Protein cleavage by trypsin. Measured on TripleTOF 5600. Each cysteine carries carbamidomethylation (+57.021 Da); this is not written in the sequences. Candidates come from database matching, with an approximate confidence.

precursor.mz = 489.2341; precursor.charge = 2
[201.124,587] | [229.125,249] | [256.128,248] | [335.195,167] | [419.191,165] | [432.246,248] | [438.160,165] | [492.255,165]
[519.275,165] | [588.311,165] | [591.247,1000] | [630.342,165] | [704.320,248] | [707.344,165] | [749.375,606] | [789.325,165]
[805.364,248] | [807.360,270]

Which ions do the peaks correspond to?
b3-H2O 256.128, y3 419.191, y5 591.247, y6 704.320, y7 805.364

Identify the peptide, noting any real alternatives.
{"ATTIGDEDR": "90%"}

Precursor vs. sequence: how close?
Calculated m/z: 489.2304; error: +7.7 ppm.

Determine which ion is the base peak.
The ion at m/z 591.247 is y5, corresponding to the last 5 residues (GDEDR), charge 1+.

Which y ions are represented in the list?
y3, y5, y6 and y7.